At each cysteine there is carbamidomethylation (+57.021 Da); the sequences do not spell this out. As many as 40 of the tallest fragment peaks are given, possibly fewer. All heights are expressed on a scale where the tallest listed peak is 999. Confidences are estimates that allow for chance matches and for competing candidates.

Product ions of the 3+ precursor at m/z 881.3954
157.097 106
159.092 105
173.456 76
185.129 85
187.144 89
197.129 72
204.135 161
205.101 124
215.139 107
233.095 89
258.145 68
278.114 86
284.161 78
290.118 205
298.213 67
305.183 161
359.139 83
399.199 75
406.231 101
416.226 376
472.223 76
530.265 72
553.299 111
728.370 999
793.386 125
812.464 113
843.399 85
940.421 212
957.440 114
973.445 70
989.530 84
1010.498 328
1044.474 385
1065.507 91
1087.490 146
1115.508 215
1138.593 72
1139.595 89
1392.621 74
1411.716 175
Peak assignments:
ion	m/z
y4	416.226
y5	530.265
y7	728.370
y8	843.399
y9	957.440
y10	1044.474
y11	1115.508
y13	1392.621
b8	793.386
b9	940.421
b10	1087.490
y4-NH3	399.199
a2	215.139
int. YN	278.114
Candidate: LEAHN(+0.98)GGLM(+15.99)FYNYASNDPTNPSGR [0.80]
Measured neutral mass: 2641.164 Da

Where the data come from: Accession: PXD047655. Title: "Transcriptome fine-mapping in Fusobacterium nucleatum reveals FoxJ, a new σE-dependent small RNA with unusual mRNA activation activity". Sample source (organism): Fusobacterium nucleatum subsp. nucleatum ATCC 23726. Protease for the digest: trypsin. Measured on Orbitrap Fusion (HCD).